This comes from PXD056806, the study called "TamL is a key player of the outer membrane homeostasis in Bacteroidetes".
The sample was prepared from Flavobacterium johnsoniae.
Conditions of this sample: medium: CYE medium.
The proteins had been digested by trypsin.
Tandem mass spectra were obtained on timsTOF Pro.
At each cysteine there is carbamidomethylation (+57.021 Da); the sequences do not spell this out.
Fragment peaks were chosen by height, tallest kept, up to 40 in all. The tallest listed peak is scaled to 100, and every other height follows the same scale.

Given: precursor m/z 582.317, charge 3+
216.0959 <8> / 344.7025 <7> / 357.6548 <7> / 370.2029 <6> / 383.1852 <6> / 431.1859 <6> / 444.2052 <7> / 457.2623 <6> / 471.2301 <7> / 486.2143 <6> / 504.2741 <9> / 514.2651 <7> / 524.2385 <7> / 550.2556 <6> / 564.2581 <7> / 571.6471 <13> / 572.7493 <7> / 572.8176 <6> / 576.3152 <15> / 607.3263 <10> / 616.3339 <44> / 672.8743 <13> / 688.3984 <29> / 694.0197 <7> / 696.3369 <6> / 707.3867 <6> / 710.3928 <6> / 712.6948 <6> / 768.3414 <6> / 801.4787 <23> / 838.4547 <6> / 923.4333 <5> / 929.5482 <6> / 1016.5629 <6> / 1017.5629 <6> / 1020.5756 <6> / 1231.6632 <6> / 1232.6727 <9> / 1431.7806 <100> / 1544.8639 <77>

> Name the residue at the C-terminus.
Lysine (K)

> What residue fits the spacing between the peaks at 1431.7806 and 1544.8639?
The interval measures 113.0833 and matches leucine or isoleucine (L/I), residue mass 113.0841.

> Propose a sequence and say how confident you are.
AEISISQSQLALDKNK
Conf.: confident, 99%

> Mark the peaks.
- y4+, 504.2741
- y6+, 688.3984
- y6++, 344.7025
- y7+, 801.4787
- y8+, 929.5482
- y9+, 1016.5629
- y10++, 572.8176
- y11+, 1231.6632
- y11++, 616.3339
- y12++, 672.8743
- y13+, 1431.7806
- y14+, 1544.8639
- y11-H2O++, 607.3263
- y13-H2O++, 707.3867
- b4-H2O+, 383.1852
- parent-H2O+++, 576.3152
- int(SQ), 216.0959
- int(SQSQ), 431.1859
- y9+ iso1, 1017.5629
- y11+ iso1, 1232.6727

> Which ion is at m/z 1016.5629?
That peak, m/z 1016.5629, is y9+: the last 9 residues (SQLALDKNK), charge 1+.

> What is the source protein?
Outer membrane protein TolC (SAMN05444388_104238, A0A1M5MND3), residues 308 to 323.